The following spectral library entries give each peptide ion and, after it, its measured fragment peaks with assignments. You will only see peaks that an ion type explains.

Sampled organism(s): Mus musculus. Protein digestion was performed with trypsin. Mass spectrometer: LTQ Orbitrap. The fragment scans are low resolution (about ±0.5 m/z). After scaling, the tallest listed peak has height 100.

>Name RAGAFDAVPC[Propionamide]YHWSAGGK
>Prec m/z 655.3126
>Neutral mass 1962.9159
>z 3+
588.8 / 100% y10++
788.4 / 40% b8
689.3 / 25% b7
1176.5 / 21% y10
789.4 / 19% b8 iso1
1177.5 / 15% y10 iso1
618.3 / 14% b6
690.3 / 11% b7 iso1
605.2 / 7% y6
760.4 / 6% a8
742.4 / 6% y7
673.9 / 5% y12++
680.4 / 4% b12++
905.4 / 3% y8
606.3 / 3% y6 iso1
881.0 / 3% b16++
773.3 / 3% b13++
419.3 / 3% y5
1079.4 / 2% y9
743.3 / 2% y7 iso1
1222.6 / 2% b11
Match probability: 90%